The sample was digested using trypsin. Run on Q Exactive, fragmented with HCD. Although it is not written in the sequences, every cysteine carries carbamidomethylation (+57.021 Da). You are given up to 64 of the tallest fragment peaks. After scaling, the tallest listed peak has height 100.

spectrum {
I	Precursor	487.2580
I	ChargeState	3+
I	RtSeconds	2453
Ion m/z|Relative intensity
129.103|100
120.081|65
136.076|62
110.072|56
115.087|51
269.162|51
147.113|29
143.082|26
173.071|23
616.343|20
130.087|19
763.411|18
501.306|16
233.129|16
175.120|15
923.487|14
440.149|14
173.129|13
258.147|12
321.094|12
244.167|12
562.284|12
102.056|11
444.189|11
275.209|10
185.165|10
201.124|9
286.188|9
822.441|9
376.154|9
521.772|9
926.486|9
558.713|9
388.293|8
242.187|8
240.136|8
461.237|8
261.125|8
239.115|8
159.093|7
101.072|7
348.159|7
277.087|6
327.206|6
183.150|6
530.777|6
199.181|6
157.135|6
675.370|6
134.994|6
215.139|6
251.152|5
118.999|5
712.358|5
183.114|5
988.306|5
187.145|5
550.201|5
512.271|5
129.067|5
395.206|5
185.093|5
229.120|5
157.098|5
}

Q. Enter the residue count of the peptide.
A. The peptide is 14 residues long.

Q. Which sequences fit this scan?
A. AAGSIHTFLTGQEK, secure

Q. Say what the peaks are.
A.
mz,ion
129.103,y1-H2O
120.081,F immonium
110.072,H immonium
115.087,a2
147.113,y1
143.082,b2
130.087,y1-NH3
923.487,y8
258.147,y2-H2O
562.284,y5
102.056,E immonium
822.441,y7
521.772,y9-H2O++
461.237,y4
101.072,Q immonium
530.777,y9++
675.370,y6
395.206,internal GSIH

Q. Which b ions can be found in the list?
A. b2.

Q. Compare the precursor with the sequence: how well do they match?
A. The mass error is +3.7 ppm, as the calculated m/z is 487.2562.

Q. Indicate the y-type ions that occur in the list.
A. y1, y4, y5, y6, y7, y8 and y9.

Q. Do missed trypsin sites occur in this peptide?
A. Count: 0.